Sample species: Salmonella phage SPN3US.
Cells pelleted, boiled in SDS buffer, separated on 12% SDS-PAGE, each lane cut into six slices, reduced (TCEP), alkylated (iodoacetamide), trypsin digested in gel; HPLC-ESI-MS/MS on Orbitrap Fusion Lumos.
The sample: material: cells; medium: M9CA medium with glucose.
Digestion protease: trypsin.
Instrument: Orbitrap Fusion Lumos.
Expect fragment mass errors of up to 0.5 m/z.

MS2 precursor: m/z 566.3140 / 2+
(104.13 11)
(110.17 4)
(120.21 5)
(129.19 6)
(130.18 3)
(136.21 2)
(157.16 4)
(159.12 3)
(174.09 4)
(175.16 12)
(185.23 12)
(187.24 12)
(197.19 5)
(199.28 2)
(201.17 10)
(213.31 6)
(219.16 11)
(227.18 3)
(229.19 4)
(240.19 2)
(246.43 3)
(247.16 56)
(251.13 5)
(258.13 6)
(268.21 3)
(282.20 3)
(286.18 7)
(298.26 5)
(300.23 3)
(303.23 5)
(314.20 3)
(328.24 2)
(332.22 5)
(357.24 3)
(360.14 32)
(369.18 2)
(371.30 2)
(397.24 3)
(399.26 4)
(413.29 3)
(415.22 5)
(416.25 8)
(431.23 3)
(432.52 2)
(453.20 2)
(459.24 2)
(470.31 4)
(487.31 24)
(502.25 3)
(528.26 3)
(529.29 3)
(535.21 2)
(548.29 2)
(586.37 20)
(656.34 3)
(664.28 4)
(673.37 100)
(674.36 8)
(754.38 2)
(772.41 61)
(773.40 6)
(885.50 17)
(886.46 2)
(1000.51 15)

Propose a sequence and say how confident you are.
1. MDIVSVALQR - 0.99

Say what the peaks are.
175.16 y1, 303.23 y2, 416.25 y3, 487.31 y4, 586.37 y5, 673.37 y6, 772.41 y7, 885.50 y8, 1000.51 y9, 247.16 b2, 360.14 b3, 459.24 b4, 157.16 y1-H2O, 286.18 y2-NH3, 399.26 y3-NH3, 470.31 y4-NH3, 656.34 y6-NH3, 754.38 y7-H2O, 229.19 b2-H2O, 528.26 b5-H2O, 219.16 a2, 332.22 a3, 431.23 a4, 674.36 y6 iso1, 773.40 y7 iso1, 886.46 y8 iso1

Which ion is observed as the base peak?
Peak m/z 673.37 -> y6: the last 6 residues (SVALQR), charge 1+.

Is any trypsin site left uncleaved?
No missed cleavages.

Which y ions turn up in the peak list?
y1, y2, y3, y4, y5, y6, y7, y8 and y9.

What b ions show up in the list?
b2, b3 and b4.